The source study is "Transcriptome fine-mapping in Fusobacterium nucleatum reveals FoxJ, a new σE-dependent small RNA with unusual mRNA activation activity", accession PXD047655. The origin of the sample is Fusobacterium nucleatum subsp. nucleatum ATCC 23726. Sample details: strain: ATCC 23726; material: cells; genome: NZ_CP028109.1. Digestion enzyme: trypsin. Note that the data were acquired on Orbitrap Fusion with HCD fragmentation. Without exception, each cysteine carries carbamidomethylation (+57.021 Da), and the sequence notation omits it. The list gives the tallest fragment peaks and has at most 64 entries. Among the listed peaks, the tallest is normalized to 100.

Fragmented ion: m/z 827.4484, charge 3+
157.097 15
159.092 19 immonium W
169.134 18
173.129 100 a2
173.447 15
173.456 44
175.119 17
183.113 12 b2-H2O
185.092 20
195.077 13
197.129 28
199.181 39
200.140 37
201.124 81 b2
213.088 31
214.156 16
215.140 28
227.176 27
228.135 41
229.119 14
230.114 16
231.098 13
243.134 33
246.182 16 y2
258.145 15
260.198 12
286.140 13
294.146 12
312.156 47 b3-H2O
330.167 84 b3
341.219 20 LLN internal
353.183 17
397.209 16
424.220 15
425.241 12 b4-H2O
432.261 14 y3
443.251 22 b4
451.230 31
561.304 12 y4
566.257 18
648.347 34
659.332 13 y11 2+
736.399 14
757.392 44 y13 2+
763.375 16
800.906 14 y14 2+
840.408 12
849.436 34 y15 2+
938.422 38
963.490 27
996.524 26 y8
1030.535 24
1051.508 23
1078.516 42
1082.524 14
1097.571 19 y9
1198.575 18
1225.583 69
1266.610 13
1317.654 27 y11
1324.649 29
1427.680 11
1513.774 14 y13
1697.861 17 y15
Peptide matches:
  TVELLNIPSPVGYTHNAIEWVK: tentative, 50%
  TVELINIPSPVGYTHNAIEWVK: tentative, 50%